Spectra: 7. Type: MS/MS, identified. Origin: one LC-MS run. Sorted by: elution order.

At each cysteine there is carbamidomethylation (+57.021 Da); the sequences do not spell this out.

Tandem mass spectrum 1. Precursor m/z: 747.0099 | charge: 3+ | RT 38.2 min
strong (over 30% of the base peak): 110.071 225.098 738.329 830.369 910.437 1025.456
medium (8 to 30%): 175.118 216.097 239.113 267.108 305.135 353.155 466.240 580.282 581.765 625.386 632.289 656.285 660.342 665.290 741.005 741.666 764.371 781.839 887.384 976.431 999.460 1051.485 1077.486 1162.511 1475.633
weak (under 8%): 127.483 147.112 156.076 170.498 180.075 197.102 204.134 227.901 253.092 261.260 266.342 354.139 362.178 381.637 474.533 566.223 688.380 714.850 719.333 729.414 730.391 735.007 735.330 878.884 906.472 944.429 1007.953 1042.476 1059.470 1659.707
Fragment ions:
- 175.118: y1+
- 660.342: y6+
- 910.437: y8+
- 1025.456: y9+
- 1162.511: y10+
- 581.765: y10++
- 632.289: y11++
- 1475.633: y13+
- 738.329: y13++
- 781.839: y14++
- 1659.707: y15+
- 830.369: y15++
- 887.384: y16++
- 1007.953: y18++
- 1051.485: y19++
- 225.098: b2+
- 353.155: b3+
- 466.240: b4+
- 580.282: b5+
- 764.371: b7+
- 976.431: b9+
- 1077.486: b10+
- 665.290: b12++
- 878.884: y16-NH3++
- 999.460: y18-NH3++
- 1042.476: y19-H2O++
- 1059.470: b10-H2O+
- 656.285: b12-H2O++
- 197.102: a2+
- 741.005: p-H2O+++
- 216.097: SQ internal
- 239.113: TH internal
- 253.092: HD internal
- 354.139: DTH internal
- 110.071: immonium H
Proposed peptide: HSQINPSPDTHDYSGSNLNR
Match probability: 99%
Other candidates: none close

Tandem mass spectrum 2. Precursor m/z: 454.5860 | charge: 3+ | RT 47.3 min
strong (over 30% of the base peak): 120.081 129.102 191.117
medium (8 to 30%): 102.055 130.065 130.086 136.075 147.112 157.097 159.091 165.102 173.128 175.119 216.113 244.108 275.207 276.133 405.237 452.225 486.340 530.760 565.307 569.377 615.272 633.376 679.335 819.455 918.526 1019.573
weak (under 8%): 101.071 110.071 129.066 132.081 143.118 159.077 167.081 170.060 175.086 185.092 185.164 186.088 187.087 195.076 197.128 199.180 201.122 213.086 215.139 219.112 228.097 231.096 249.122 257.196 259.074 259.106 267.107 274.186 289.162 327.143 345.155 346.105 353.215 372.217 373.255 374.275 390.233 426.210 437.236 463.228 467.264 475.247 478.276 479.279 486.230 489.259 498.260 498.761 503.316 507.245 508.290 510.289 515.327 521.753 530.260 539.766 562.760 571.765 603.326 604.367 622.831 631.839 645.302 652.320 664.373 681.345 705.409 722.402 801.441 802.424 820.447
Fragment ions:
- 147.112: y1+
- 275.207: y2+
- 374.275: y3+
- 503.316: y4+
- 604.367: y5+
- 705.409: y6+
- 353.215: y6++
- 819.455: y7+
- 918.526: y8+
- 1019.573: y9+
- 510.289: y9++
- 603.326: y10++
- 631.839: y11++
- 157.097: b2+
- 130.086: y1-NH3+
- 257.196: y2-H2O+
- 801.441: y7-H2O+
- 802.424: y7-NH3+
- 622.831: y11-H2O++
- 426.210: b4-H2O+
- 129.102: a2+
- 327.143: GWT-H2O internal
- 345.155: GWT internal
- 102.055: immonium E
- 159.091: immonium W
Proposed peptide: VGWTVNTTEVKK
Match probability: 99%
Other candidates: none close
From protein: Inosine/uridine-preferring nucleoside hydrolase domain-containing protein (AXG93_3296s1080, A0A176WJZ9)

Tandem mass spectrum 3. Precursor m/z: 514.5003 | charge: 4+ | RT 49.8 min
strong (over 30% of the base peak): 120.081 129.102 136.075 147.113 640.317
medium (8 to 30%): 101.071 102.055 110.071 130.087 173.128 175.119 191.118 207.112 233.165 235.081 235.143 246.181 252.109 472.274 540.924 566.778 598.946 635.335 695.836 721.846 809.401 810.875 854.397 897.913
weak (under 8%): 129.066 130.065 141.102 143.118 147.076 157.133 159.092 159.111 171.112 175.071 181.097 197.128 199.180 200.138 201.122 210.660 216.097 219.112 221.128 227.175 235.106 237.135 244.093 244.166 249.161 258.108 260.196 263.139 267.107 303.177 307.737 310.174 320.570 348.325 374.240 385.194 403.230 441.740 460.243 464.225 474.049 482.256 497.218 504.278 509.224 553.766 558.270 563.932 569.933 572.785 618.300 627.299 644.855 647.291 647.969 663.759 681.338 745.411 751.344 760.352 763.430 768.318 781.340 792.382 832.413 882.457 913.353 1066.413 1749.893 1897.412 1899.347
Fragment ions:
- 147.113: y1+
- 260.196: y2+
- 374.240: y3+
- 745.411: y6+
- 882.457: y7+
- 441.740: y7++
- 627.299: y10++
- 695.836: y11++
- 464.225: y11+++
- 760.352: y12++
- 810.875: y13++
- 540.924: y13+++
- 854.397: y14++
- 569.933: y14+++
- 897.913: y15++
- 598.946: y15+++
- 647.969: y16+++
- 129.102: y1-H2O+
- 130.087: y1-NH3+
- 618.300: y10-H2O++
- 751.344: y12-H2O++
- 647.291: b6-H2O+
- 233.165: a2+
- 101.071: immonium Q
- 102.055: immonium E
- 110.071: immonium H
- 120.081: immonium F
Proposed peptide: IFSSTEHNQEHELENLK
Match probability: 99%
Other candidates: none close

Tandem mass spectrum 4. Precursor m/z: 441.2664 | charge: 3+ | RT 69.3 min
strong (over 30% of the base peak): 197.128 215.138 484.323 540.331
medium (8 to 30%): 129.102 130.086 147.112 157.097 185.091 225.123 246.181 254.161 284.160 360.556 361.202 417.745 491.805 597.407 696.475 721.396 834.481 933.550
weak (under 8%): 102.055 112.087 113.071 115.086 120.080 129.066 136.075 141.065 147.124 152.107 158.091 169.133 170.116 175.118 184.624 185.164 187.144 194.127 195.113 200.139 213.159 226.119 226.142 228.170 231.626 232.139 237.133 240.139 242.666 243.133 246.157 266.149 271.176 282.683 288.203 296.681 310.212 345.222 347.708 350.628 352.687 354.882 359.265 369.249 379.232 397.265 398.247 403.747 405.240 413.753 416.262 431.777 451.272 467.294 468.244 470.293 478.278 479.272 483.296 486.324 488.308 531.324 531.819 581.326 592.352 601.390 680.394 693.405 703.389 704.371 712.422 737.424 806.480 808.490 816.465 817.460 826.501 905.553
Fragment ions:
- 147.112: y1+
- 246.181: y2+
- 359.265: y3+
- 488.308: y4+
- 601.390: y5+
- 826.501: y7+
- 413.753: y7++
- 491.805: y8++
- 540.331: y9++
- 360.556: y9+++
- 398.247: y10+++
- 243.133: b2+
- 721.396: b6+
- 361.202: b6++
- 834.481: b7+
- 417.745: b7++
- 129.102: y1-H2O+
- 130.086: y1-NH3+
- 228.170: y2-H2O+
- 470.293: y4-H2O+
- 712.422: y6-NH3+
- 808.490: y7-H2O+
- 405.240: y7-NH3++
- 483.296: y8-NH3++
- 531.324: y9-H2O++
- 531.819: y9-NH3++
- 225.123: b2-H2O+
- 478.278: b4-H2O+
- 703.389: b6-H2O+
- 704.371: b6-NH3+
- 352.687: b6-NH3++
- 816.465: b7-H2O+
- 817.460: b7-NH3+
- 102.055: a1+
- 215.138: a2+
- 693.405: a6+
- 185.164: LV-CO internal
- 213.159: LV internal
- 226.119: PQ internal
- 254.161: PR internal
- 468.244: PQLE internal
- 479.272: PRPQ internal
- 581.326: PQLEL internal
- 592.352: PRPQL internal
- 680.394: PQLELV internal
- 112.087: immonium R-NH3
Proposed peptide: ELPRPQLELVK
Match probability: 99%
Other candidates: none close
Likely co-fragmented peptide: SPVLPVLR [z=2] - y1+ 175.118, b2+ 185.091, b3+ 284.160, y2+ 288.203, y4+ 484.323, y5+ 597.407, y6+ 696.475

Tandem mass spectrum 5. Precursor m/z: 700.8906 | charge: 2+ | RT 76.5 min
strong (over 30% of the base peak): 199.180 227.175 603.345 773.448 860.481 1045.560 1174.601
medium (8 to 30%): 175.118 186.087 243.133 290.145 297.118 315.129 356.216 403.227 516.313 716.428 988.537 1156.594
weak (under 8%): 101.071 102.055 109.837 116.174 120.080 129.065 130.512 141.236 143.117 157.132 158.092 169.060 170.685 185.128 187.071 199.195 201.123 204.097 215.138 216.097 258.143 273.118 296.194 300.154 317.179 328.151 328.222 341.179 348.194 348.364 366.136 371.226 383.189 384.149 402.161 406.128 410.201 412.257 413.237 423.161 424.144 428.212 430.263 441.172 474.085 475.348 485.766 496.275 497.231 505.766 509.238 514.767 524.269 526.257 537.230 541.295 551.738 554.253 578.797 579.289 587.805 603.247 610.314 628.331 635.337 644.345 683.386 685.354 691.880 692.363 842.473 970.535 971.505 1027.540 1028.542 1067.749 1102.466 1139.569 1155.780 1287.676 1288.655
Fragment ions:
- 175.118: y1+
- 290.145: y2+
- 403.227: y3+
- 516.313: y4+
- 603.345: y5+
- 716.428: y6+
- 773.448: y7+
- 860.481: y8+
- 988.537: y9+
- 1045.560: y10+
- 1174.601: y11+
- 587.805: y11++
- 1287.676: y12+
- 644.345: y12++
- 227.175: b2+
- 356.216: b3+
- 413.237: b4+
- 541.295: b5+
- 628.331: b6+
- 685.354: b7+
- 158.092: y1-NH3+
- 273.118: y2-NH3+
- 842.473: y8-H2O+
- 970.535: y9-H2O+
- 971.505: y9-NH3+
- 485.766: y9-H2O++
- 1027.540: y10-H2O+
- 1028.542: y10-NH3+
- 514.767: y10-NH3++
- 1156.594: y11-H2O+
- 578.797: y11-H2O++
- 579.289: y11-NH3++
- 635.337: y12-H2O++
- 524.269: b5-NH3+
- 610.314: b6-H2O+
- 199.180: a2+
- 328.222: a3+
- 691.880: p-H2O++
- 169.060: EG-H2O internal
- 186.087: GQ internal
- 187.071: EG internal
- 201.123: IS internal
- 215.138: LE-CO internal
- 216.097: QS internal
- 243.133: LE internal
- 258.143: SGI internal
- 297.118: EGQ-H2O internal
- 300.154: LEG internal
- 315.129: EGQ internal
- 371.226: GISL internal
- 402.161: EGQS internal
- 428.212: LEGQ internal
- 101.071: immonium Q
- 102.055: immonium E
Proposed peptide: LLEGQSGISLIDR
Match probability: 99%
Other candidates: none close
From protein: 3-oxoacyl-[acyl-carrier-protein] synthase I, chloroplastic (AXG93_1200s1550, A0A176WKY2)

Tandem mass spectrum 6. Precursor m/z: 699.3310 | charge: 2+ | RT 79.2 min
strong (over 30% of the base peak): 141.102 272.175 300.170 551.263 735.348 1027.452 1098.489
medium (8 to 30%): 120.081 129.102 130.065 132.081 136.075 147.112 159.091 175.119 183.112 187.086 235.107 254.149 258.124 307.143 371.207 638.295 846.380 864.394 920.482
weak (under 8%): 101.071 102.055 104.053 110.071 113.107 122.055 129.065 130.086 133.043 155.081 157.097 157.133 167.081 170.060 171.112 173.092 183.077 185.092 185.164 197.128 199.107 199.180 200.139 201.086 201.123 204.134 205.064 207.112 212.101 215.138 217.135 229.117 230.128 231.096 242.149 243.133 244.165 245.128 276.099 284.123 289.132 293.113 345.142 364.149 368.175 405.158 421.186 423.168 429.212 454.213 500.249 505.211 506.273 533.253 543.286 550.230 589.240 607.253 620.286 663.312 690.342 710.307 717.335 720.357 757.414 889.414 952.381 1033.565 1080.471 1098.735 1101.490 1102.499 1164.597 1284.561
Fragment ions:
- 147.112: y1+
- 307.143: y2+
- 454.213: y3+
- 551.263: y4+
- 638.295: y5+
- 735.348: y6+
- 368.175: y6++
- 864.394: y7+
- 1027.452: y8+
- 1098.489: y9+
- 1284.561: y10+
- 300.170: b2+
- 371.207: b3+
- 663.312: b5+
- 129.102: y1-H2O+
- 130.086: y1-NH3+
- 289.132: y2-H2O+
- 533.253: y4-H2O+
- 620.286: y5-H2O+
- 717.335: y6-H2O+
- 846.380: y7-H2O+
- 1080.471: y9-H2O+
- 272.175: a2+
- 157.097: PS-CO internal
- 167.081: PS-H2O internal
- 185.092: PS internal
- 207.112: AY-CO internal
- 217.135: PF-CO internal
- 230.128: WA-CO internal
- 235.107: AY internal
- 245.128: PF internal
- 258.124: WA internal
- 293.113: YE internal
- 364.149: AYE internal
- 405.158: PFC internal
- 421.186: WAY internal
- 429.212: PSPF internal
- 550.230: WAYE internal
- 589.240: PSPFC internal
- 102.055: immonium E
- 120.081: immonium F
- 133.043: immonium C(cam)
- 136.075: immonium Y
- 159.091: immonium W
Proposed peptide: LWAYEPSPFCK
Match probability: 99%
Other candidates: none close

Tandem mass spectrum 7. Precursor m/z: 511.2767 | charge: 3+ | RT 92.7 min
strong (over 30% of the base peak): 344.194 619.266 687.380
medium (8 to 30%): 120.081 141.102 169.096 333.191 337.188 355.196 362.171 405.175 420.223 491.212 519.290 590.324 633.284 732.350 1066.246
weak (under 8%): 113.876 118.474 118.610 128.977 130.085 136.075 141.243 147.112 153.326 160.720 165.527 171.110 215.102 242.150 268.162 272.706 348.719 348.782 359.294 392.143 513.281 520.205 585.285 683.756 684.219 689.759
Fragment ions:
- 147.112: y1+
- 333.191: y2+
- 420.223: y3+
- 519.290: y4+
- 590.324: y5+
- 687.380: y6+
- 344.194: y6++
- 215.102: b2+
- 362.171: b3+
- 491.212: b4+
- 619.266: b5+
- 732.350: b6+
- 130.085: y1-NH3+
- 141.102: PA-CO internal
- 169.096: PA internal
- 242.150: QI internal
- 268.162: PAV internal
- 355.196: PAVS internal
- 392.143: DFE internal
- 405.175: FEQ internal
- 520.205: DFEQ internal
- 120.081: immonium F
Proposed peptide: VDFEQILPAVSWK
Match probability: 99%
Other candidates: none close
From protein: NAD-dependent epimerase/dehydratase domain-containing protein (AXG93_1757s1090, A0A176WNV3)

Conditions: The sample under study is from Marchantia polymorpha. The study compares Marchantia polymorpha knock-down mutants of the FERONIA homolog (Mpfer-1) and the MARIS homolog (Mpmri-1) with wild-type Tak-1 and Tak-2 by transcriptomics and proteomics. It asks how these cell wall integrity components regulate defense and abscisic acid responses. Conditions of this sample: run type: fraction series; material: thallus with rhizoids; pooled conditions: Tak-1, Tak-2, Mpfer-1, Mpmri-1; extract: strong cation exchange fractionation; fraction: SCX fraction 8. The protease used was trypsin. Spectra were acquired by HCD fragmentation; the instrument was Q Exactive Plus.